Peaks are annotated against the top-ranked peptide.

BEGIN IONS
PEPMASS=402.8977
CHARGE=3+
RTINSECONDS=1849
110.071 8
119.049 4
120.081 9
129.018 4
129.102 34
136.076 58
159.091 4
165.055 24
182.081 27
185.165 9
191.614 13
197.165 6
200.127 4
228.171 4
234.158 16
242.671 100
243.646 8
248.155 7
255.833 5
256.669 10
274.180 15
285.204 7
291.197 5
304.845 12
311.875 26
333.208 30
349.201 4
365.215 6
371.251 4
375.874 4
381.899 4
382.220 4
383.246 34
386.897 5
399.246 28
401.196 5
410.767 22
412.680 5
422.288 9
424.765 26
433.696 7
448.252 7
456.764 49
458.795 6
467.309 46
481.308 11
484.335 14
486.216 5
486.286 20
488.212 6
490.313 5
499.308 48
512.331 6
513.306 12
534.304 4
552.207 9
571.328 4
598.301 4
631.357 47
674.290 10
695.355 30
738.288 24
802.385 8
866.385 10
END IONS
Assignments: 182.081 -> y1 +Y; 598.301 -> y4 +RM[+15.9949]I; 695.355 -> y5 +P; 285.204 -> b2 +RK; 399.246 -> b3 +N; 200.127 -> b3++; 512.331 -> b4 +I; 256.669 -> b4++; 383.246 -> b6++ +PR; 456.764 -> b7++ +M[+15.9949]; 513.306 -> b8++ +I; 534.304 -> y4-CH4SO; 631.357 -> y5-CH4SO; 382.220 -> b3-NH3; 191.614 -> b3-NH3++; 248.155 -> b4-NH3++; 448.252 -> b7-NH3++; 371.251 -> a3; 484.335 -> a4; 401.196 -> internal-PRM[+15.9949]; 136.076 -> immonium Y
Peptide candidates:
1. RKNIPRM[+15.9949]IY (confidence 99%)
Formula: C53H91N17O13S
Mass error: +0.8 ppm
Explained intensity: 37%
Source protein: Ras GTPase-activating-like protein IQGAP2 (IQGAP2, Q13576)
Taxon: Homo sapiens
Stretches of unproven order: R1-K2

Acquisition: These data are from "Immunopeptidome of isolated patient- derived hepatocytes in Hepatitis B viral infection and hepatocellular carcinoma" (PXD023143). The sample is from Homo sapiens. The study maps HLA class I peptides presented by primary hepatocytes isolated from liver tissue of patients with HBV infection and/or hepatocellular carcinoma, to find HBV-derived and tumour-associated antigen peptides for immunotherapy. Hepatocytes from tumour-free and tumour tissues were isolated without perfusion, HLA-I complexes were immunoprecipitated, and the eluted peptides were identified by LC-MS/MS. Recorded for this sample: extract: HLA-I bound peptides (immunoprecipitation). Note that the peptides were measured with no protease digestion. Precursors were fragmented using HCD; instrument: Orbitrap Fusion Lumos.